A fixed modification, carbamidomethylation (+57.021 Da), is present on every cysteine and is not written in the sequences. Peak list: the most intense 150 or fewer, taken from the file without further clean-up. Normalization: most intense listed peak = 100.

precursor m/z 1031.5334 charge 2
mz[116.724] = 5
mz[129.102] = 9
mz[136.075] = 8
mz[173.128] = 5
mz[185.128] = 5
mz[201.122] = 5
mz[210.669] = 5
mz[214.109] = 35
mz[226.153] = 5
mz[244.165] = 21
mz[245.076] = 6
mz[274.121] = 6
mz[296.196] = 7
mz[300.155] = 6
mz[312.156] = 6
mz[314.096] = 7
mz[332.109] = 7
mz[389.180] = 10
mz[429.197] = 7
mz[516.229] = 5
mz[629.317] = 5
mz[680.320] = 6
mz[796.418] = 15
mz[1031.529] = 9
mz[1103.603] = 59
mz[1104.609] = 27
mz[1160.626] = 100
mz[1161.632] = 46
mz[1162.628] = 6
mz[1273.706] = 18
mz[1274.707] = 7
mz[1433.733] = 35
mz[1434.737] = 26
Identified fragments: 796.42 [y7], 1103.60 [y10 +PPL], 1160.63 [y11 +G], 1273.71 [y12 +I], 1433.73 [y13 +C], 185.13 [b2 +LA], 300.16 [b3 +D], 429.20 [b4 +E], 516.23 [b5 +S], 629.32 [b6 +I], 129.10 [y1-H2O], 1031.53 [precursor(2+)], 173.13 [internal-SI-CO], 201.12 [internal-SI], 245.08 [internal-DE], 274.12 [internal-IC], 314.10 [internal-DES-H2O], 332.11 [internal-DES], 136.08 [Y immonium], 1104.61 [y10 13C], 1161.63 [y11 13C], 1162.63 [y11 13C2], 1274.71 [y12 13C], 1434.74 [y13 13C]
Assignment: LADESICIGPPLATNSYLK
Match probability: 0.99
Modifications: only the fixed ones; Formula: C91H148N22O30S; Monoisotopic mass: 2061.0452 Da; Mass error: +3.4 ppm; Explained intensity: 81%; Backbone bonds with an ion: 9 of 18; Measured neutral mass: 2061.052 Da

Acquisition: Protease for the digest: trypsin. MS used: Q Exactive HF.